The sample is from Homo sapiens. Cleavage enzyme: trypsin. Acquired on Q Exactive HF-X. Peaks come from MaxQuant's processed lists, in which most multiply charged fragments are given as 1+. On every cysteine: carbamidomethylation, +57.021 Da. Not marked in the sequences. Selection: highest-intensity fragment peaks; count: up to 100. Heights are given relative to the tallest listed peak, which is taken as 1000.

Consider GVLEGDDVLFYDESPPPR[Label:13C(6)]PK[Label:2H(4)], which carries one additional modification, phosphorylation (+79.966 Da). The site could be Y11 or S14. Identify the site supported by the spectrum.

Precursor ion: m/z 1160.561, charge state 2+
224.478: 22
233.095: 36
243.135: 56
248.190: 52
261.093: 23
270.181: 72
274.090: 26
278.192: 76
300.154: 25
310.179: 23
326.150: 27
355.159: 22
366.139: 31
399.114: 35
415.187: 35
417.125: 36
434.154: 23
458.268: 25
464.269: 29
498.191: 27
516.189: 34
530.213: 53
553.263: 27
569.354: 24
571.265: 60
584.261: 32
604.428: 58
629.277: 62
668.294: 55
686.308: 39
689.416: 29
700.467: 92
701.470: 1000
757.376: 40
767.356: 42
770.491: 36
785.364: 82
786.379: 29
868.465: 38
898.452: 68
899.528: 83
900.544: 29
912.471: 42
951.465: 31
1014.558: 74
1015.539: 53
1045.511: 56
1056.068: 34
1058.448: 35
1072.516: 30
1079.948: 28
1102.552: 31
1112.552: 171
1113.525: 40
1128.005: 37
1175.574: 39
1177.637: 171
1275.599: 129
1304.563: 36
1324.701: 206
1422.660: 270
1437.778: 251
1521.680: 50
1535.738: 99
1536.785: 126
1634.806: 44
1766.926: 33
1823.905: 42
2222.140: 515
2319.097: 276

It sits on S14: GVLEGDDVLFYDES[Phospho]PPPR[Label:13C(6)]PK[Label:2H(4)]. There is a fit between y7 at 868.465 and y9 at 1112.552 and S14, and none between y7 at 868.465 and y9 at 1112.552 and Y11.

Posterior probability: 99%
Assigned peaks:
248.190: y2
604.428: y5
701.470: y6
868.465: y7
1112.552: y9
1275.599: y10
1422.660: y11
1535.738: y12
1634.806: y13
270.181: b3
571.265: b6
686.308: b7
785.364: b8
898.452: b9
1045.511: b10
770.491: y7-98
899.528: y8-98
1014.558: y9-98
1177.637: y10-98
1324.701: y11-98
1437.778: y12-98
1766.926: y15-98
1823.905: y16-98
912.471: y16-98^2+
553.263: b6-18
668.294: b7-18
767.356: b8-18
1521.680: b14-98
757.376: a8
243.135: LE internal
300.154: LEG internal
417.125: EGDD internal